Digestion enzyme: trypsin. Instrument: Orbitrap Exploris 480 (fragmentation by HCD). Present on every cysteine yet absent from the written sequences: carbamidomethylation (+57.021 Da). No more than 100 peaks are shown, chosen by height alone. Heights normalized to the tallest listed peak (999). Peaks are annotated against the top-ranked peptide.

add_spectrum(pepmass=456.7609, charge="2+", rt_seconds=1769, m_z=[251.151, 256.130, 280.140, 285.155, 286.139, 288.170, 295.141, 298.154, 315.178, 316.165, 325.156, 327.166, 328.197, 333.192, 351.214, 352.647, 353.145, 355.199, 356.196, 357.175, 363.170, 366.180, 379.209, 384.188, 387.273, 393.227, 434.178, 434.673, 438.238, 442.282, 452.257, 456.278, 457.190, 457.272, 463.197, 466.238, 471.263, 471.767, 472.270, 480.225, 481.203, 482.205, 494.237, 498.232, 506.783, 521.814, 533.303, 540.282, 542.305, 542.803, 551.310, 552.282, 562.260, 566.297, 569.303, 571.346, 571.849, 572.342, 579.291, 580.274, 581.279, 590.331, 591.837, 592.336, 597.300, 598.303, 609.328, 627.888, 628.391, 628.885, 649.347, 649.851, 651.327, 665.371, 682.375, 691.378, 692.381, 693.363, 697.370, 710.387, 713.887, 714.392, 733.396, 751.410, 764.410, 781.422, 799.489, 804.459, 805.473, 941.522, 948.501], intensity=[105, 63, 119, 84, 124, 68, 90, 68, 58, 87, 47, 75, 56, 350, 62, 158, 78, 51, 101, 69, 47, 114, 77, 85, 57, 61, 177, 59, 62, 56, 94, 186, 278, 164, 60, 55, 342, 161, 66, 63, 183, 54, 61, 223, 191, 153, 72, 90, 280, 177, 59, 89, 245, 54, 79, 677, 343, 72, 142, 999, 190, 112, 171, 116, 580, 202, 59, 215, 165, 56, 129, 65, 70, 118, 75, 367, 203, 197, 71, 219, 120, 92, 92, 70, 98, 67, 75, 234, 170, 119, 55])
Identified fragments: 580.274 [b7-NH3] | 597.300 [b7] | 498.232 [b6] | 710.387 [b8] | 598.303 [b7 isotope] | 693.363 [b8-NH3] | 581.279 [b7-NH3 isotope] | 481.203 [b6-NH3] | 579.291 [b7-H2O] | 366.180 [b5-H2O] | 356.196 [a5] | 540.282 [int(PSAANV)] | 295.141 [b4-H2O] | 384.188 [b5] | 285.155 [int(ANV)] | 569.303 [a7] | 327.166 [int(PSAA)] | 781.422 [b9] | 480.225 [b6-H2O] | 256.130 [int(PSA)] | 482.205 [b6-NH3 isotope]
Sequences that fit:
1) GPSAANVIAI [almost certain]
Monoisotopic mass: 911.5076 Da
Error: -0.4 ppm
Matched intensity: 30%
Bonds covered: 5 of 9
Neutral mass: 911.507 Da
Residues the ladder does not order: G1-A5
Another precursor seems to contribute: ADVAAHITGTVWK [z=3] - 286.139 [b3] | 333.192 [y2] | 357.175 [b4] | 590.331 [y5] | 691.378 [y6] | 804.459 [y7] | 941.522 [y8]